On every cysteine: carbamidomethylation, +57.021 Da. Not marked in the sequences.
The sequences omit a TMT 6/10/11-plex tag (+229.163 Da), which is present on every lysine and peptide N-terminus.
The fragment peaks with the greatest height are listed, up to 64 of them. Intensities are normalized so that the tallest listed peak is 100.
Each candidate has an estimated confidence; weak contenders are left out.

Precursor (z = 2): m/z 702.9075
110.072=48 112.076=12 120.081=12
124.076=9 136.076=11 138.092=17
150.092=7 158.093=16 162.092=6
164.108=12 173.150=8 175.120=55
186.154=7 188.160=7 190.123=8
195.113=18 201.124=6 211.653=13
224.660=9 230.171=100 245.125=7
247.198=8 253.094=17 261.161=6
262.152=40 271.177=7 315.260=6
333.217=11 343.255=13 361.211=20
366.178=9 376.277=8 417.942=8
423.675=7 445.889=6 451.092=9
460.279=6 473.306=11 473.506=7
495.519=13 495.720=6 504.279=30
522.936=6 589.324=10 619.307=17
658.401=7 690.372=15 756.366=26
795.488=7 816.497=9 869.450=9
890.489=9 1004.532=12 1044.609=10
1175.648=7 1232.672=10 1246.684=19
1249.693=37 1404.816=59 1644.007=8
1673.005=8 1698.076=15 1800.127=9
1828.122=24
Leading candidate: MVETLSNLLR (prob. 99%)
Formula: C58[13C]4H110N15[15N]O18S; Theoretical neutral mass: 1403.8009 Da; Precursor error: -0.3 ppm; Intensity explained: 35%; Bond coverage: 7 of 9; Observed mass: 1403.800 Da; Stretches of unproven order: L5-S6
Ions assigned: y1-17 (158.093), y1 (175.120), intact tag (230.171), y2-17 (271.177), a1 (333.217), b1 (361.211), b2 (460.279), b3 (589.324), b4 (690.372), y7 (816.497), b6 (890.489), b7 (1004.532), y9 (1044.609), precursor (1404.816)

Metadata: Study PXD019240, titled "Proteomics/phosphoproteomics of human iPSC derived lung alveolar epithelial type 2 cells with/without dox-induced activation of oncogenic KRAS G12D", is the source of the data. Species sampled: Homo sapiens. The sample: strain: iPSC line with NKX2-1 GFP and SFTPC tdTomato reporters; material: iPSC-derived alveolar epithelial type 2 cells; genotype: doxycycline-inducible KRAS G12D in AAVS1; extract: whole proteome; tmt mix: doxycycline vs vehicle. The digesting enzyme was trypsin. Run on Q Exactive HF-X. Where isotope peaks gave a fragment's charge, it was converted to its singly charged m/z.